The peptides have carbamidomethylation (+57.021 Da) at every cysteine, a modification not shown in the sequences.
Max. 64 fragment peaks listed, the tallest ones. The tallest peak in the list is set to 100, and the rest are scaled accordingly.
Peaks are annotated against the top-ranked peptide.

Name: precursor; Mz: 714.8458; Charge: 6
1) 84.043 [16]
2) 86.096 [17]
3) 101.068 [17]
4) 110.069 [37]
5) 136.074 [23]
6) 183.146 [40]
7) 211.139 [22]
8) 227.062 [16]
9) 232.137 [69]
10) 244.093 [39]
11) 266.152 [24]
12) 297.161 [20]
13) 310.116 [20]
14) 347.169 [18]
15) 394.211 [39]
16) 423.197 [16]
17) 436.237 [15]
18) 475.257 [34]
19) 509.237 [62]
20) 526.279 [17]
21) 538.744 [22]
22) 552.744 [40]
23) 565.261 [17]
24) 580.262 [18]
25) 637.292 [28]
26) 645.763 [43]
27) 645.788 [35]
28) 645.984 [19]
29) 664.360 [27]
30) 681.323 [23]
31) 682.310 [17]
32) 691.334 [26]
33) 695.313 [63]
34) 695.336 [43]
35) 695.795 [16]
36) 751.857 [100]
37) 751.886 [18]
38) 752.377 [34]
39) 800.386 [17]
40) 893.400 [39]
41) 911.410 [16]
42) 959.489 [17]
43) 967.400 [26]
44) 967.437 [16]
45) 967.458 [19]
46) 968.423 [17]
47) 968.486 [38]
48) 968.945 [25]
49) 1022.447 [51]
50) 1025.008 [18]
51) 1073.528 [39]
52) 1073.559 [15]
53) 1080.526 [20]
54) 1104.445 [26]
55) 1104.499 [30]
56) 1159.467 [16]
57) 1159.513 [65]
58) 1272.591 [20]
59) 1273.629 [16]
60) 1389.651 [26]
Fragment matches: y2 +GR 232.137 | y3 +D 347.169 | y4 +K 475.257 | y6 +TD 691.334 | y8 +SD 893.400 | y9 +E 1022.447 | y10 +H 1159.513 | y10^2 580.262 | y11 +L 1272.591 | y17^3 645.984 | y18^2 +L 1025.008 | y19^2 +P 1073.528 | b3 +DGH 310.116 | b4 +L 423.197 | b10 967.400 | b11^2 +H 552.744 | b12^2 +W 645.788 | b13^2 +V 695.313 | b14^2 +L 751.857 | b15^2 +P 800.386 | QD internal 244.093 | PPA internal 266.152 | PPAQ internal 394.211 | PPAQD internal 509.237 | PPAQDQ internal 637.292 | imm(L/I) 86.096 | imm(H) 110.069
Assignment: DGHLDGSEVGHWVLPPAQDQPLVEANHLLHESDTDKDGR
Match probability: 99%
Mods: none | Calculated monoisotopic mass: 4283.0268 Da | Mass error: +1.0 ppm | Matched intensity: 57% | Order not shown by the fragments: D1-H3, D5-G10, P16-Q20, V23-L28, S32-D33, T34-D35, G38-R39

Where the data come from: The sample was taken from Homo sapiens. Digestion of the proteins employed trypsin. Measurements were performed with TripleTOF 5600 as the instrument.